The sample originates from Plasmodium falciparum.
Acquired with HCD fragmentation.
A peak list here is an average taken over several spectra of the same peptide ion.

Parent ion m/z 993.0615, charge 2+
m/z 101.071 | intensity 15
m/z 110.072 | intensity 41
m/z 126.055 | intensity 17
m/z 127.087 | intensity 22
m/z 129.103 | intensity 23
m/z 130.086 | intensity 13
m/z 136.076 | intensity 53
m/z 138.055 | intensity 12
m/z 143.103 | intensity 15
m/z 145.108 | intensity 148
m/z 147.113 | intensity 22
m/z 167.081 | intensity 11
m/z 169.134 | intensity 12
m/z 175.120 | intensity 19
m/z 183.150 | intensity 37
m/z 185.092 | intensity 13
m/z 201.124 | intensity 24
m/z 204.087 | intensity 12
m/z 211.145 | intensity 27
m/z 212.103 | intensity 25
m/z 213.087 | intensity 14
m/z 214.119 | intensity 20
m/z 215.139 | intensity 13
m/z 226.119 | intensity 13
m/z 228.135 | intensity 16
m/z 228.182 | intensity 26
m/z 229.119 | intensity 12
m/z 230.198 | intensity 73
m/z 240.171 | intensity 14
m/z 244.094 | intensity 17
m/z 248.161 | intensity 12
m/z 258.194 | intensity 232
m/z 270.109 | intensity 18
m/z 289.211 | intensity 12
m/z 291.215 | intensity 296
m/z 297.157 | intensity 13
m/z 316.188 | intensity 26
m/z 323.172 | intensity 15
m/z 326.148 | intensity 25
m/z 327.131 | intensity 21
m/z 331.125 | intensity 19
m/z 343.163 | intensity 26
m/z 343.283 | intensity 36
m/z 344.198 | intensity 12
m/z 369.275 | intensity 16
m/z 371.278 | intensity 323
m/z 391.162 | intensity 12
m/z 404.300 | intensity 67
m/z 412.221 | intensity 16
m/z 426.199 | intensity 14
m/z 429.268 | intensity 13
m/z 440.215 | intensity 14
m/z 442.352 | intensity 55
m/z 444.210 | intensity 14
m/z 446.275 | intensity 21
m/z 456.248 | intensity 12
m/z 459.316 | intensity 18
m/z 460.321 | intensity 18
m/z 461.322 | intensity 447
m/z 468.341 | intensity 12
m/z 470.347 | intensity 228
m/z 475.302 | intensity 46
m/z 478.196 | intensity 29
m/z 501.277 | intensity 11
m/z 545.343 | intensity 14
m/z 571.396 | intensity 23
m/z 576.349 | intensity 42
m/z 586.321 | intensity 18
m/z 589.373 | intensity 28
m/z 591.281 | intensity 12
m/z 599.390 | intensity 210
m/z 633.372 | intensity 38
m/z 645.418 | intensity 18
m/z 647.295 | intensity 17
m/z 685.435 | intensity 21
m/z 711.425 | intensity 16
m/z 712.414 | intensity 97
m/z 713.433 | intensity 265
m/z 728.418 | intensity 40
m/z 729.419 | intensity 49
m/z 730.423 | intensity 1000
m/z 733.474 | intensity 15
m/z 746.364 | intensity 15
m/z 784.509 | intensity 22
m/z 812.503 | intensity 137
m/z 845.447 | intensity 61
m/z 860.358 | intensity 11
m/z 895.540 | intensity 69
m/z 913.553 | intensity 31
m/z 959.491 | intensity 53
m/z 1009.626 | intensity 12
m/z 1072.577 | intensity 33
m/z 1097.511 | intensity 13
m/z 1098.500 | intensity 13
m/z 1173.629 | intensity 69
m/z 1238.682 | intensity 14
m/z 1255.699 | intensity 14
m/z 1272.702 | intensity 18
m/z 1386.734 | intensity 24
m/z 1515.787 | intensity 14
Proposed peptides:
1) (itraq4)-LIVENVTLNDPGDGLK(itraq4) (firm, 99%)
Formula: C82[13C]6H149N21[15N]2O28
Calculated monoisotopic mass: 1984.1084 Da
Peak labels: whole tag 145.11; int. DP-CO 185.09; int. VT 201.12; int. DP 213.09; int. NV 214.12; int. TL 215.14; int. LN 228.14; int. VE 229.12; a1 230.20; int. EN 244.09; b1 258.19; int. DPG 270.11; y1 291.22; int. NDP 327.13; int. VEN 343.16; a2 343.28; b2 371.28; y2 404.30; int. LNDP 440.22; a3 442.35; int. ENVT 444.21; int. IVEN 456.25; y3 461.32; b3 470.35; a4 571.40; y4 576.35; b4 599.39; y5 633.37; a5 685.44; y6-H2O 712.41; b5 713.43; y6 730.42; a6 784.51; b6 812.50; y7 845.45; b7-H2O 895.54; b7 913.55; y8 959.49; y9 1072.58; y10 1173.63; b10-NH3 1238.68; b10 1255.70; y11 1272.70; y12 1386.73; y13 1515.79